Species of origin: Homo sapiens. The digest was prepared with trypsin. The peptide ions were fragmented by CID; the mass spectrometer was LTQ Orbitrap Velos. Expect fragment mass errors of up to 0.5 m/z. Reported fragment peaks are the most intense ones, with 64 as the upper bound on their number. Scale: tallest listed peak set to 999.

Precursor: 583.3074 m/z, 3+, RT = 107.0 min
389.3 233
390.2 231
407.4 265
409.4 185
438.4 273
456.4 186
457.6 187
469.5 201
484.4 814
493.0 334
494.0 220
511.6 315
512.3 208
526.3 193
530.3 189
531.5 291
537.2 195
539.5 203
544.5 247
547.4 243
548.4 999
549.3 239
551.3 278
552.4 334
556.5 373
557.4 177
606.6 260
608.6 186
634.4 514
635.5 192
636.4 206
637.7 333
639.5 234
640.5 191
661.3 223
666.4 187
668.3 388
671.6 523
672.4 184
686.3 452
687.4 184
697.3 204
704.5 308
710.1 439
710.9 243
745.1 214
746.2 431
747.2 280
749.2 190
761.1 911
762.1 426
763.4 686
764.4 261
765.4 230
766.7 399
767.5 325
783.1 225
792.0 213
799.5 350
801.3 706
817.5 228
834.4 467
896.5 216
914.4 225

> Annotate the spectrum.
[(484.4, "b9-H2O++"), (801.3, "b7"), (763.4, "y6"), (671.6, "b12++"), (634.4, "y5"), (834.4, "y7"), (686.3, "b6"), (746.2, "y13++"), (668.3, "b6-H2O"), (799.5, "b14++"), (637.7, "y11++"), (407.4, "y3"), (764.4, "y6 isotope"), (914.4, "b8"), (635.5, "y5 isotope"), (687.4, "b6 isotope")]

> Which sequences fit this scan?
EQSELVDLAENIQQK(+4.03)
Conf.: confident
Also possible: nothing close

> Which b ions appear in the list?
b6, b7, b8, b12 and b14.

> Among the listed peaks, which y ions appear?
y3, y5, y6, y7, y11 and y13.

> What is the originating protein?
Conserved oligomeric Golgi complex subunit 3 (COG3, Q96JB2), residues 182 to 196.